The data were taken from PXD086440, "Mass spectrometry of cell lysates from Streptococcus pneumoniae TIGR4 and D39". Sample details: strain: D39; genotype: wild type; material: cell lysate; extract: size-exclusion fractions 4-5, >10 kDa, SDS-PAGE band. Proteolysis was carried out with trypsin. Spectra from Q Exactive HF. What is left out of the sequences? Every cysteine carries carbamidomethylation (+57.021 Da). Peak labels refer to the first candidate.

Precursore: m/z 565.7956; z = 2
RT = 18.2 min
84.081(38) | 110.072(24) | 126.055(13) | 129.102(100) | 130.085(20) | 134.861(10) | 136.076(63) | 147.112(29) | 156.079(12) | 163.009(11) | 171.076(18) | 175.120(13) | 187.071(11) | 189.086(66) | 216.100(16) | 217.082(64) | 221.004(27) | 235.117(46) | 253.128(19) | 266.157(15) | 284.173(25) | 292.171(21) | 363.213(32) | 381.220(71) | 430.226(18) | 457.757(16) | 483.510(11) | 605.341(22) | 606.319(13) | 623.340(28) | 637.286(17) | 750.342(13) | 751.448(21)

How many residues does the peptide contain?
It contains 9 residues.

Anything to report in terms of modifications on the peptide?
No modification to report.

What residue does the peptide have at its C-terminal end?
The residue is lysine (K).

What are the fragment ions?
{"y1 +K": 147.112, "y2 +H": 284.173, "y3 +P": 381.220, "y5 +EL": 623.340, "y6 +K": 751.448, "y7^2 +Y": 457.757, "b2 +SE": 217.082, "b5 +YKE": 637.286, "y1-H2O": 129.102, "y1-NH3": 130.085, "y3-H2O": 363.213, "y5-H2O": 605.341, "y5-NH3": 606.319, "a2": 189.086, "int. PH": 235.117, "imm. K-NH3": 84.081, "imm. H": 110.072, "imm. Y": 136.076}

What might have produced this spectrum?
SEYKELPHK
Confidence: 0.99
Not ruled out: none

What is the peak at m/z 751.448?
It is y6 at m/z 751.448: the last 6 residues (KELPHK), charge 1+.

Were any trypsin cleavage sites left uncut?
n = 1; after K4.

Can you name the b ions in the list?
b2 and b5.